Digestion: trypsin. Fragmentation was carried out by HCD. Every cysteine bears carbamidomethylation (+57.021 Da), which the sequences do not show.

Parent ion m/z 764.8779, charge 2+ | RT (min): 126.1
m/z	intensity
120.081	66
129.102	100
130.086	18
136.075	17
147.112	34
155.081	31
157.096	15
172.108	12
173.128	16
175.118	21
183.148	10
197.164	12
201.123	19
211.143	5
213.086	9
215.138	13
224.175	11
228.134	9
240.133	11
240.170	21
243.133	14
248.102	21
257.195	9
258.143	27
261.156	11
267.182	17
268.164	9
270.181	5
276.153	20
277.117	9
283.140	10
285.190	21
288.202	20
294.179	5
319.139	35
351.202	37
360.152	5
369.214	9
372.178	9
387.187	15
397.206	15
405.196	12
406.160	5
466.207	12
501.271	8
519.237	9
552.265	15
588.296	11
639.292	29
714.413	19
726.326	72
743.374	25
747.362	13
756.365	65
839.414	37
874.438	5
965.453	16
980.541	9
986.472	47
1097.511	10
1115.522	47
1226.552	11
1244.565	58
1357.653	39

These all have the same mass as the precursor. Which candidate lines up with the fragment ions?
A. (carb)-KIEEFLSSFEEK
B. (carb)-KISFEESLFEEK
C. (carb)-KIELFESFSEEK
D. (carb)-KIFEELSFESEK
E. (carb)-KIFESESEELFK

(A)

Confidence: 0.99
Interpreted peaks:
y1: 147.112
y2: 276.153
y3: 405.196
y4: 552.265
y5: 639.292
y6: 726.326
y7: 839.414
y8: 986.472
y9: 1115.522
y10: 1244.565
y11: 1357.653
b1: 172.108
b2: 285.190
y1-H2O: 129.102
y1-NH3: 130.086
y2-H2O: 258.143
y3-H2O: 387.187
y9-H2O: 1097.511
y10-H2O: 1226.552
b2-H2O: 267.182
b2-NH3: 268.164
b3-NH3: 397.206
a2: 257.195
precursor-NH3^2: 756.365
internal-LS-CO: 173.128
internal-LS: 201.123
internal-IE-CO: 215.138
internal-IE: 243.133
internal-EF: 277.117
internal-IEE: 372.178
internal-EEF: 406.160
imm F: 120.081